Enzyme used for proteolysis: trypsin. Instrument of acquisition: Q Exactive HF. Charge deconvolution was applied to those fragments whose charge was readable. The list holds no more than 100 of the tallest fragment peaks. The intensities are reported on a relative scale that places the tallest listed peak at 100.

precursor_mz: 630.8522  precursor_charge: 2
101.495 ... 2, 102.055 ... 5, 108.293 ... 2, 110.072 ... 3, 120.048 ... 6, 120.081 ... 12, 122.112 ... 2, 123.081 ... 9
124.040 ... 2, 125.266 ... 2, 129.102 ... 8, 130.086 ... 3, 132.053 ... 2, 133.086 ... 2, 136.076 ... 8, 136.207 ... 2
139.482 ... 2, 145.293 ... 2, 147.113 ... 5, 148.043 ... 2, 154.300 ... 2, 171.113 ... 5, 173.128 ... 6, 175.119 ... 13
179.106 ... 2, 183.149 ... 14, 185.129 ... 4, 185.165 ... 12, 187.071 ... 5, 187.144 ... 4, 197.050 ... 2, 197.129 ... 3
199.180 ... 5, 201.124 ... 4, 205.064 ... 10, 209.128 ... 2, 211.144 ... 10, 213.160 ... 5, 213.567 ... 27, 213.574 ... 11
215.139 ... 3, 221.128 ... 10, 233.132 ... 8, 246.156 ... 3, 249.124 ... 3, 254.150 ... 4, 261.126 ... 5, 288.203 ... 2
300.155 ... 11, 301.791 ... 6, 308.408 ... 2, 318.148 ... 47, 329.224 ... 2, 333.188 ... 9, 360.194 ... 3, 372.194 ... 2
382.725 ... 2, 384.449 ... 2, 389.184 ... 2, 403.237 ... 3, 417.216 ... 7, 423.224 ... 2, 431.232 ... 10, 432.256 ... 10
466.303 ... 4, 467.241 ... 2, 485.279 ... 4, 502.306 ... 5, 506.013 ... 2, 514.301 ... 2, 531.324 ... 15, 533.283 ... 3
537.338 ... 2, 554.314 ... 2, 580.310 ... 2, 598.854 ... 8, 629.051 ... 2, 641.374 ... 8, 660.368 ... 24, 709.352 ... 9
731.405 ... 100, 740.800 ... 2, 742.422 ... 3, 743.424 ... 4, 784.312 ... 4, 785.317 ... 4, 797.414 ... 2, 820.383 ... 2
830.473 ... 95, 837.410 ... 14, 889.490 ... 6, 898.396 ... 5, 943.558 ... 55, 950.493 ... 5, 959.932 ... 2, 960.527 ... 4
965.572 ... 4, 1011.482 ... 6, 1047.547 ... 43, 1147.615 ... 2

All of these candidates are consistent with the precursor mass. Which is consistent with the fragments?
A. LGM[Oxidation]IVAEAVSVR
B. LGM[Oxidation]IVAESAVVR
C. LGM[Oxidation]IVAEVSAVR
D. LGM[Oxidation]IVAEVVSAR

Candidate D. The number of matched b and y ions is 10 for A, 10 for B, 11 for C and 13 for D.

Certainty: firm, 99%
Explained peaks: 102.055: Imm-E, 171.113: b2, 175.119: y1, 185.165: internal IV-CO, 205.064: internal GM[Oxidation], 213.160: internal IV, 233.132: internal M[Oxidation]I-CO, 246.156: y2, 254.150: b3-CH4SO, 261.126: internal M[Oxidation]I, 300.155: internal VAE, 318.148: b3, 333.188: y3, 360.194: internal M[Oxidation]IV, 403.237: a4, 417.216: internal GM[Oxidation]IV, 431.232: b4, 432.256: y4, 466.303: b5-CH4SO, 514.301: y5-NH3, 531.324: y5, 537.338: b6-CH4SO, 598.854: parent-CH4SO++, 660.368: y6, 731.405: y7, 830.473: y8, 943.558: y9, 1147.615: y11